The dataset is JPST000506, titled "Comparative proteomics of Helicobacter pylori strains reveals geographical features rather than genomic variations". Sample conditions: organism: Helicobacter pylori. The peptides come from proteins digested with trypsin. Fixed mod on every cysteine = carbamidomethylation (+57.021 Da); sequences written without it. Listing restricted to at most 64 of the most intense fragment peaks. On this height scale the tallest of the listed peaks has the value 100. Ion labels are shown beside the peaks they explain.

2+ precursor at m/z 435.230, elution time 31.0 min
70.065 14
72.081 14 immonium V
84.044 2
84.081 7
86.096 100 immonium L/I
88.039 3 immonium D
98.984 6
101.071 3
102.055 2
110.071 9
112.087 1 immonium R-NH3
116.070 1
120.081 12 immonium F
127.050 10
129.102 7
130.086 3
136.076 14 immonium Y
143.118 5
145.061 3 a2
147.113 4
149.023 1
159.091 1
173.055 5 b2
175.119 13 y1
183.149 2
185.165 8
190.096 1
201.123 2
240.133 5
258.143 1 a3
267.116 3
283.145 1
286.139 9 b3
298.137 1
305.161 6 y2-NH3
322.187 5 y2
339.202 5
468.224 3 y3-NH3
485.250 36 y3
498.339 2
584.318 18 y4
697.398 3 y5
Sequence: GDLVYFR
Match confidence: 99%
Formula: C41H60N10O11
Explained intensity: 71%
Cleavages seen: 5 of 6
Organism: Helicobacter pylori
Order not shown by the fragments: G1-D2